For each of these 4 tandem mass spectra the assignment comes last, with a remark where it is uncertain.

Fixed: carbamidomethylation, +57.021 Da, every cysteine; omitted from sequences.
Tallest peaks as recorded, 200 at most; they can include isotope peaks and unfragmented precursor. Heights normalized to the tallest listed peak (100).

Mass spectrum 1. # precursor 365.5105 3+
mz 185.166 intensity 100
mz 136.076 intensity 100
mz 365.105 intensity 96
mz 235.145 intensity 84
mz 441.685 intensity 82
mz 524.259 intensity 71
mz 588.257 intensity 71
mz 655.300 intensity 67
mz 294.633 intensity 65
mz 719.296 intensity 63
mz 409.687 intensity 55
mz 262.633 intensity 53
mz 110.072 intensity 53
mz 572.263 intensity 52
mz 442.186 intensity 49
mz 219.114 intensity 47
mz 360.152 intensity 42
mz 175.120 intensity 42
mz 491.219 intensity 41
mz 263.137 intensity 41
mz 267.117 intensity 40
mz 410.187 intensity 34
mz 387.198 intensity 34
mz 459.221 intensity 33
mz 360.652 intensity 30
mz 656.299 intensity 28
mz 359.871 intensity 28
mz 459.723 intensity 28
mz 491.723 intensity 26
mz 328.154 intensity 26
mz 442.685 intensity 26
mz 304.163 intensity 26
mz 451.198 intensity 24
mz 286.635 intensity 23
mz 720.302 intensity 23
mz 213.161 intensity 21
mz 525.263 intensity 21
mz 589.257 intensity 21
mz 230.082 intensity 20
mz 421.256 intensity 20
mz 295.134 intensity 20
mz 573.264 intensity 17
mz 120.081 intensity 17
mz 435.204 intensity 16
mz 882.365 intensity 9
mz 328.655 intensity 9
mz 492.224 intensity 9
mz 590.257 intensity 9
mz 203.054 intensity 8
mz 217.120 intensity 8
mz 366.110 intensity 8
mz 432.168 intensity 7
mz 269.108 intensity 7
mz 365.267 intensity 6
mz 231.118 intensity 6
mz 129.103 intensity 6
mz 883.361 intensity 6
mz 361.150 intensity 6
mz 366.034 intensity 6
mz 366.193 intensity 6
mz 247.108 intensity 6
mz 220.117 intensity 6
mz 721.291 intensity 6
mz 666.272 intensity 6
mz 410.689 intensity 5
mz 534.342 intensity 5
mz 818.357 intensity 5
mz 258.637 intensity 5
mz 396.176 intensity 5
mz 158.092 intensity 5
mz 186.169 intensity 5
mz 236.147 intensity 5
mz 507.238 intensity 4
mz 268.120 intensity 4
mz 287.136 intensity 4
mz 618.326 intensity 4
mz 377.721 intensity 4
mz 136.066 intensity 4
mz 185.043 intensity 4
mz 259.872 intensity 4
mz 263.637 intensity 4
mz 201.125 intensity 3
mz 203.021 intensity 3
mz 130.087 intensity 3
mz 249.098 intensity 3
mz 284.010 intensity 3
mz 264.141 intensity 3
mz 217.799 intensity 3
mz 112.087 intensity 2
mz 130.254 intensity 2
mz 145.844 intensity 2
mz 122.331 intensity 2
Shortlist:
* IVYMHM(ox)ER (65%)
* IVYM(ox)HMER (35%)
Assignments (best match):
ion	m/z
a2	185.166
imm(Y)	136.076
int VY-CO	235.145
y6(2+)	441.685
y4-CH4SO	524.259
y4	588.257
y5-CH4SO	655.300
y4(2+)	294.633
y5	719.296
y6-CH4SO(2+)	409.687
y4-CH4SO(2+)	262.633
imm(H)	110.072
y6(2+) M+1	442.186
y5(2+)	360.152
y1	175.120
y7(2+)	491.219
int VY	263.137
y6-CH4SO(2+) M+1	410.187
y3-CH4SO	387.198
y7-CH4SO(2+)	459.221
y5(2+) M+1	360.652
y5-CH4SO M+1	656.299
y7-CH4SO(2+) M+1	459.723
y7(2+) M+1	491.723
y5-CH4SO(2+)	328.154
y6(2+) M+2	442.685
y2	304.163
y3	451.198
y5 M+1	720.302
b2	213.161
y4-CH4SO M+1	525.263
y4 M+1	589.257
y4(2+) M+1	295.134
y6	882.365
y5-CH4SO(2+) M+1	328.655
y7(2+) M+2	492.224
y4 M+2	590.257
int YMH	432.168
int MH	269.108
y6 M+1	883.361
y5(2+) M+2	361.150
y6-CH4SO(2+) M+2	410.689
y1-NH3	158.092
a2 M+1	186.169
int VY-CO M+1	236.147
int VY M+1	264.141
imm(R-NH3)	112.087

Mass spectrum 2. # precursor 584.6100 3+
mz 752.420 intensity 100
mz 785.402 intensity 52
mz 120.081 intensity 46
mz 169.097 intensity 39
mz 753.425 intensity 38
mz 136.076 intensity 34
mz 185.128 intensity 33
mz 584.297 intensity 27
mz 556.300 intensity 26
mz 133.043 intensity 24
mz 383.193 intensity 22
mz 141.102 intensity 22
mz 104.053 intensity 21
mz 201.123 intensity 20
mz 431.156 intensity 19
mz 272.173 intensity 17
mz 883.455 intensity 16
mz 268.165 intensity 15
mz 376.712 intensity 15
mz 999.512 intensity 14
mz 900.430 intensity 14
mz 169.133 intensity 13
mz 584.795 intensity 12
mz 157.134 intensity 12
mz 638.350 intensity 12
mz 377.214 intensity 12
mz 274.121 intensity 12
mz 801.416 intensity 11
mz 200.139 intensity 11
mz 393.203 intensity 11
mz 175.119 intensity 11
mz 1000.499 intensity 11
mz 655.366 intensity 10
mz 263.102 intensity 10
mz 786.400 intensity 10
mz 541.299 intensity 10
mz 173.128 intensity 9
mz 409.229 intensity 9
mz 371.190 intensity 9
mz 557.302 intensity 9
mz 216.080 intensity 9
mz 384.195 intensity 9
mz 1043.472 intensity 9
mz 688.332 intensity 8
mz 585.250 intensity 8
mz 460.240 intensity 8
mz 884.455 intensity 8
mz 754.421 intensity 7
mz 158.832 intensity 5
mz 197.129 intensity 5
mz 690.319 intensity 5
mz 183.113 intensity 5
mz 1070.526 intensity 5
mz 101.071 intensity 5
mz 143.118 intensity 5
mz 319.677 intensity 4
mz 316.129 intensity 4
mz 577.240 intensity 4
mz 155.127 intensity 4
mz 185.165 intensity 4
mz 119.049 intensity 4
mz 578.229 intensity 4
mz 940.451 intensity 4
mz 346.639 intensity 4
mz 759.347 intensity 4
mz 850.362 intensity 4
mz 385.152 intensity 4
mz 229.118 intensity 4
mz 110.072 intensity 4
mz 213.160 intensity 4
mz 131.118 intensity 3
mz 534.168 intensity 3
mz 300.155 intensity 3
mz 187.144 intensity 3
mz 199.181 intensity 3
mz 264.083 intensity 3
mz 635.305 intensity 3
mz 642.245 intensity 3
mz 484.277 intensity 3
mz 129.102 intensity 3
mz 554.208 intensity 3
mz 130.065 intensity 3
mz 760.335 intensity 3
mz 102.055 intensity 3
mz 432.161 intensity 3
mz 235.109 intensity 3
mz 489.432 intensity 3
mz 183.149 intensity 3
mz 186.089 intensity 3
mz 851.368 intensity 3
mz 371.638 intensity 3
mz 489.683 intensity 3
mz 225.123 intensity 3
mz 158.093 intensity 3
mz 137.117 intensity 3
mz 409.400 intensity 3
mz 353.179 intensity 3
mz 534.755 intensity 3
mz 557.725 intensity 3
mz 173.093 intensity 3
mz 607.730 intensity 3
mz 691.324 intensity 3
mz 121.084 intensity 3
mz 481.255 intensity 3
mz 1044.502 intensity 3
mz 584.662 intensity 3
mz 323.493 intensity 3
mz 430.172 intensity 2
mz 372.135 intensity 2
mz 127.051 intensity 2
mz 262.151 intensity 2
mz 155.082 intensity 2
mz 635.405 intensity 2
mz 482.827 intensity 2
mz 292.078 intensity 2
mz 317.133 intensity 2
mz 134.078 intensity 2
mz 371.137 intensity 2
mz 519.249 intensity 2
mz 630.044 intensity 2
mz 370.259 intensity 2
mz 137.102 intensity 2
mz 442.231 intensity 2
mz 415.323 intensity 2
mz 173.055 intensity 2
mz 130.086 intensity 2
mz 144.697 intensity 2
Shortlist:
* QGFDFLCMPVFHPR isolated at M+1 (90%)
Assignments:
ion	m/z
y6	752.420
imm(F)	120.081
y6 M+1	753.425
y4	556.300
imm(C(cam))	133.043
imm(M)	104.053
b4-NH3	431.156
y2	272.173
y7	883.455
y6(2+)	376.712
y5-NH3	638.350
y6(2+) M+1	377.214
y1	175.119
y5	655.366
y3	409.229
y4 M+1	557.302
y8	1043.472
y7 M+1	884.455
b6-H2O	690.319
a1	101.071
y5-NH3(2+)	319.677
b3-NH3	316.129
b5-H2O	577.240
b5-NH3	578.229
b7-H2O	850.362
imm(H)	110.072
b4-NH3 M+1	432.161
b2	186.089
b7-H2O M+1	851.368
a2	158.093
b6-H2O M+1	691.324
imm(F) M+1	121.084
int PVFH	481.255
b4-H2O	430.172
y7(2+)	442.231

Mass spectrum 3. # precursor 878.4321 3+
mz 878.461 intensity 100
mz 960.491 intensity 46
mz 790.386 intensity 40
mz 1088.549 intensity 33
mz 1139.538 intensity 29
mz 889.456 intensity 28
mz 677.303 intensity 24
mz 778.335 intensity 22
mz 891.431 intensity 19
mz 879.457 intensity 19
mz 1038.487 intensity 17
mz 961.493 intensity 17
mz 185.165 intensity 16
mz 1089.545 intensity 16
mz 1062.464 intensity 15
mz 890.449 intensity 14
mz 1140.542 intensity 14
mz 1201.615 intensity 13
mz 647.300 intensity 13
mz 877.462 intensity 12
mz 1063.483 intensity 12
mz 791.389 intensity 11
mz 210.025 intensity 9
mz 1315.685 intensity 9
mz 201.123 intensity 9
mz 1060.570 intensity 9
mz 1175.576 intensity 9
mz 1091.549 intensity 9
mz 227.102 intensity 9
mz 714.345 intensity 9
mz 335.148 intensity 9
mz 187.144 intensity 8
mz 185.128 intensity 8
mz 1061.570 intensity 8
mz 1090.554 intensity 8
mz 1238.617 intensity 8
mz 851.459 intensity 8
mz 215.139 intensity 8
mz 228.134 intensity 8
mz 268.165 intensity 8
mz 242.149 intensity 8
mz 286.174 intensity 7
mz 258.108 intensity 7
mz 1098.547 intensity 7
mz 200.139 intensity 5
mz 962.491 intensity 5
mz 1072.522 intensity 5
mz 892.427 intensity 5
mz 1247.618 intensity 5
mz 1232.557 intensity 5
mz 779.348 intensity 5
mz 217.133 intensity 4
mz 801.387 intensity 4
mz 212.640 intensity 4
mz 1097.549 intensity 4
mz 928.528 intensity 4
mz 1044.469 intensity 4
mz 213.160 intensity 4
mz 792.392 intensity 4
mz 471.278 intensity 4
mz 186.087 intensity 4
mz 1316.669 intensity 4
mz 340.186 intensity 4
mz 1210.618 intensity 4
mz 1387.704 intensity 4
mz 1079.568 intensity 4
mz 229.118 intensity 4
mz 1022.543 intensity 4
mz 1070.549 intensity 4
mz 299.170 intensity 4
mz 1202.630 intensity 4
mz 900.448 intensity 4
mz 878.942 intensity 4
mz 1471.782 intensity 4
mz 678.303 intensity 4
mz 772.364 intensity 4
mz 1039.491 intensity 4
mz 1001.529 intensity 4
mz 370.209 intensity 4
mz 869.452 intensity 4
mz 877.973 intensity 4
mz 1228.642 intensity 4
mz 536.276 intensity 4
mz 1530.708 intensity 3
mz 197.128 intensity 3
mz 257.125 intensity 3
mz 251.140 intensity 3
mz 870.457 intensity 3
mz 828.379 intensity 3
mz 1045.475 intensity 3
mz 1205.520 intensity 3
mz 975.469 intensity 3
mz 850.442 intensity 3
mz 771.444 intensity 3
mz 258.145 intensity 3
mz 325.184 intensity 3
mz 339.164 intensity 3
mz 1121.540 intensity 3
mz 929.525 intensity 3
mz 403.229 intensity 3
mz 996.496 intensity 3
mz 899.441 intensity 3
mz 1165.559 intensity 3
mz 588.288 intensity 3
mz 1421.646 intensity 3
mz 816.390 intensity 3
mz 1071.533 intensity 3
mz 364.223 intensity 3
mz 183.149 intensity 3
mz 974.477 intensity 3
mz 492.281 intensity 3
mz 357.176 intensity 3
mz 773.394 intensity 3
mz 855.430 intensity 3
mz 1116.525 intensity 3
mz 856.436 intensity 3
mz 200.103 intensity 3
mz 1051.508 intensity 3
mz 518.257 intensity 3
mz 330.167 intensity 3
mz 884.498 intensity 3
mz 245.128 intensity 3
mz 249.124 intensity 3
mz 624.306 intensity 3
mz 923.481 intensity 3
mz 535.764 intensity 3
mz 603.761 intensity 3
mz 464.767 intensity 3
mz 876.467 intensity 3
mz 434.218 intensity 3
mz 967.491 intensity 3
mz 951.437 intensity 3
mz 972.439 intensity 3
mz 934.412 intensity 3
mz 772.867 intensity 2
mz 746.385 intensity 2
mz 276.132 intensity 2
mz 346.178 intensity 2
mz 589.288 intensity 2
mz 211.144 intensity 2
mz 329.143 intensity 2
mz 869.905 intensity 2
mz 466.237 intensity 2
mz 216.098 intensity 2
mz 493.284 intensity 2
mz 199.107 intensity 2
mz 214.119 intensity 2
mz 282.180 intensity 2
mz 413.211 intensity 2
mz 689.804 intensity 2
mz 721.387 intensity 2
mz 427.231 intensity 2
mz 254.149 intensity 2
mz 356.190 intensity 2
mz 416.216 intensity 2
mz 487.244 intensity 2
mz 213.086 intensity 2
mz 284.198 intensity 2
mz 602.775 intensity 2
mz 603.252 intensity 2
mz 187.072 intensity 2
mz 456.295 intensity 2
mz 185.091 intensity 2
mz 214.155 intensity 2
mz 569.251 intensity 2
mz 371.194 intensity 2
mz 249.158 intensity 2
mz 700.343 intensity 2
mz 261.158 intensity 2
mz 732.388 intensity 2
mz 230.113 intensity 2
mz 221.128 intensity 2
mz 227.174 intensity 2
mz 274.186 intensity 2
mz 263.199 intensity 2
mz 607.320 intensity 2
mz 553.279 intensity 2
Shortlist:
* IATLDMSSDQIAAN(deam)LQAVINEVCR (98%)
Assignments:
ion	m/z
y8	960.491
y6	790.386
y9	1088.549
y7	889.456
y5	677.303
y8 M+1	961.493
int VI-CO	185.165
y9 M+1	1089.545
b10	1062.464
y6 M+1	791.389
int LD-CO	201.123
y9 M+3	1091.549
b7-H2O	714.345
y2	335.148
int TL-CO	187.144
b2	185.128
y9 M+2	1090.554
int TL	215.139
int IN	228.134
b3-H2O	268.165
int QI	242.149
b3	286.174
int AAN(deam)	258.108
int IN-CO	200.139
y8 M+2	962.491
b8-H2O	801.387
b10-H2O	1044.469
int VI	213.160
y6 M+2	792.392
y11	1316.669
y12	1387.704
int LD	229.118
y9-H2O	1070.549
int QAV	299.170
y5 M+1	678.303
int TL-H2O	197.128
b10-H2O M+1	1045.475
y15(2+)	850.442
y16-NH3(2+)	899.441
y21-H2O(2+)	1165.559
y9-NH3	1071.533
int DQI	357.176
int QA	200.103
y19-H2O(2+)	1051.508
int TLD	330.167
y3	434.218
b9	934.412
int AVI	284.198
int AN(deam)	187.072
int QI-CO	214.155
int IAAN(deam)	371.194

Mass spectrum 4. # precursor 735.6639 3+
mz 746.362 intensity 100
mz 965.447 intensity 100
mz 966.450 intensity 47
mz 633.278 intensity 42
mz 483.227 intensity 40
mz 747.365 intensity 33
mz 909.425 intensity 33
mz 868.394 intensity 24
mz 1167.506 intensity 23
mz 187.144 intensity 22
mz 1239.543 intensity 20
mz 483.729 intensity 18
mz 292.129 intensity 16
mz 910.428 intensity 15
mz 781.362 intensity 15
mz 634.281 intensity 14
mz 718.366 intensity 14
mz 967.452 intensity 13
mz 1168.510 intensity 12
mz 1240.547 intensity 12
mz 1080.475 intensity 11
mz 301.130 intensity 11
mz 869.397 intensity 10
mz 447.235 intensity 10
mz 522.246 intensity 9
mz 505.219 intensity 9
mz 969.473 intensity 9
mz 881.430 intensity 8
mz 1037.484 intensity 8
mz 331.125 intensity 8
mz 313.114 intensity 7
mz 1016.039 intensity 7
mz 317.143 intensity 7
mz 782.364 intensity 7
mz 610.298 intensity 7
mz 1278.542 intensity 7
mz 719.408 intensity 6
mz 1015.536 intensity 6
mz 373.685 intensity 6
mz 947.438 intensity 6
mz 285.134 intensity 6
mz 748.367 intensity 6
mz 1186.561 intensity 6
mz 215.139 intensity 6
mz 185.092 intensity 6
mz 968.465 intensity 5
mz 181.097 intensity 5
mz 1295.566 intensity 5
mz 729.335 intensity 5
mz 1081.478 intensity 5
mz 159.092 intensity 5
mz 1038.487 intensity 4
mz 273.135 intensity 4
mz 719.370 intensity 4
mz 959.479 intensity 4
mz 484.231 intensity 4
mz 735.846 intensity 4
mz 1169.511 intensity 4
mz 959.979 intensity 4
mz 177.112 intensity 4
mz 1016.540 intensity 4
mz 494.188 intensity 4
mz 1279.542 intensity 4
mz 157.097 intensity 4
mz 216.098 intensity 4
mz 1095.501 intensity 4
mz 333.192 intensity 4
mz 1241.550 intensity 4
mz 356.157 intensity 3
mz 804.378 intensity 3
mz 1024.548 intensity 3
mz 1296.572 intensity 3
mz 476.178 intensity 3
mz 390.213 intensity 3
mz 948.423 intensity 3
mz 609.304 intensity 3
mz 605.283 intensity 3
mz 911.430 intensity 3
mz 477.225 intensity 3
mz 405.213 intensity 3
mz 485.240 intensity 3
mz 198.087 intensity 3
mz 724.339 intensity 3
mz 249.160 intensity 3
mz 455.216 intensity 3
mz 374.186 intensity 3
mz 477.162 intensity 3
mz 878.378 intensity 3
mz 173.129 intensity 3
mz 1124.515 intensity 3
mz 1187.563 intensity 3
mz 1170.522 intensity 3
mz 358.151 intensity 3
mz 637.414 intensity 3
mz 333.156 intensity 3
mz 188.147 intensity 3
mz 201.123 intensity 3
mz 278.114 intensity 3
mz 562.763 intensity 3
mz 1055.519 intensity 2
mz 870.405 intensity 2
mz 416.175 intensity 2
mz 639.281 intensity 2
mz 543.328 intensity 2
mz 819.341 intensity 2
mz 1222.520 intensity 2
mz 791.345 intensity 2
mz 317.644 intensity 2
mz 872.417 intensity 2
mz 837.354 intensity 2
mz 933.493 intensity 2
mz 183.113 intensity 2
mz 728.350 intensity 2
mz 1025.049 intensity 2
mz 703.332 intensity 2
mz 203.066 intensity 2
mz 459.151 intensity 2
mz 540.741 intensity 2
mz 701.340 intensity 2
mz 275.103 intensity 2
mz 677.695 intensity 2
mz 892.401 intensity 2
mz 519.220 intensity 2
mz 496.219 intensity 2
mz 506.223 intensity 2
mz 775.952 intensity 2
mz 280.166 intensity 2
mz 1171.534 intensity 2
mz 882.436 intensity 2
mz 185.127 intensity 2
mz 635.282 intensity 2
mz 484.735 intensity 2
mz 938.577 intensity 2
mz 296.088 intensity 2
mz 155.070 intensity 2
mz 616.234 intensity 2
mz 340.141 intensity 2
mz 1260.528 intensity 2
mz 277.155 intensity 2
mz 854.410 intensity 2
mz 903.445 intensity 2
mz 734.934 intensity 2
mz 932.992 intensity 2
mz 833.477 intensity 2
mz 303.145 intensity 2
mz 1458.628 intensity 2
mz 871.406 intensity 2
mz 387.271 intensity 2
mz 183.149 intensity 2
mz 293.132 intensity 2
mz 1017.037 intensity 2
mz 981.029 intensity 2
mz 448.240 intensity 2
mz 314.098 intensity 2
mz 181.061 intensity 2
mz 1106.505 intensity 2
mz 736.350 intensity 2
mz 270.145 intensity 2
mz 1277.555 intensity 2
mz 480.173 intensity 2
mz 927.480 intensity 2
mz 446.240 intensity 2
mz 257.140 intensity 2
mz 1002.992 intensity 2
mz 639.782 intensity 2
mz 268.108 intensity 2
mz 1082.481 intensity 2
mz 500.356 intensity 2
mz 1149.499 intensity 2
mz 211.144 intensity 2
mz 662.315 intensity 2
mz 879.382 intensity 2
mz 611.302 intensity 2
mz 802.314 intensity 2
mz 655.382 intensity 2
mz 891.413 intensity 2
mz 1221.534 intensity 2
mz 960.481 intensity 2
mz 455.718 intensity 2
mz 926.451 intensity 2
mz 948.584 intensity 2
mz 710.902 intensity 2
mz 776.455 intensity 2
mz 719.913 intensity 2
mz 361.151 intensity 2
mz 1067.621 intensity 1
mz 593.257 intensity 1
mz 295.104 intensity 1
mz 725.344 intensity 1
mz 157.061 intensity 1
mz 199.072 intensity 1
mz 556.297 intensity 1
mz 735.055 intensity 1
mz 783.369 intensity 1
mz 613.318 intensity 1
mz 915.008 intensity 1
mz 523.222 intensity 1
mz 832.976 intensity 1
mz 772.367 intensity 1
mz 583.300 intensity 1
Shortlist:
* HYGFQLYQSDPSGNYGGWK isolated at M+1 (90%)
Assignments:
ion	m/z
b6	746.362
y9	965.447
y9 M+1	966.450
b5	633.278
y9(2+)	483.227
b6 M+1	747.365
b7	909.425
y8	868.394
y11	1167.506
b10	1239.543
y9(2+) M+1	483.729
int YQ	292.129
b7 M+1	910.428
y7	781.362
b5 M+1	634.281
a6	718.366
y9 M+2	967.452
y11 M+1	1168.510
b10 M+1	1240.547
y10	1080.475
b2	301.130
y8 M+1	869.397
y4	447.235
b4	505.219
a7	881.430
b8	1037.484
int QSD	331.125
int QSD-H2O	313.114
b5(2+)	317.143
y7 M+1	782.364
y5	610.298
y12-NH3	1278.542
b6(2+)	373.685
y9-H2O	947.438
b6 M+2	748.367
int PS	185.092
y12	1295.566
precursor-H2O(3+)	729.335
y10 M+1	1081.478
imm(W)	159.092
b8 M+1	1038.487
a2	273.135
a6 M+1	719.370
y9(2+) M+2	484.231
y11 M+2	1169.511
int YQSD	494.188
y12-NH3 M+1	1279.542
int PS-CO	157.097
int QS	216.098
y2	333.192
b10 M+2	1241.550
int PSGN	356.157
y12 M+1	1296.572
y3	390.213
y9-NH3	948.423
a5	605.283
b7 M+2	911.430
a4	477.225
int QLY	405.213
int QS-H2O	198.087
y6	724.339
int LY-CO	249.160
b7(2+)	455.216
b6(2+) M+1	374.186
b9	1124.515
y11 M+3	1170.522
b3	358.151
int GFQ	333.156
int NY	278.114
b9(2+)	562.763
y8 M+2	870.405
y12-H2O(2+)	639.281
b10-NH3	1222.520
b5(2+) M+1	317.644
b6-H2O	728.350
int SD	203.066
y10(2+)	540.741
b7-NH3	892.401
int PSGNY	519.220
int YGFQ	496.219
b4 M+1	506.223
a7 M+1	882.436
b5 M+2	635.282
y9(2+) M+3	484.735
b3-H2O	340.141
int LY	277.155
y13	1458.628
y8 M+3	871.406
int YQ M+1	293.132
y4 M+1	448.240
b9-H2O	1106.505
y12-H2O	1277.555
int GFQL	446.240
y12-H2O(2+) M+1	639.782
y10 M+2	1082.481
y11-H2O	1149.499
y5 M+1	611.302
b7-H2O	891.413
b10-H2O	1221.534
b7(2+) M+1	455.718
y6 M+1	725.344
y7 M+2	783.369

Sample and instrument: Species: Homo sapiens. The proteins were cleaved with trypsin. These are HCD spectra.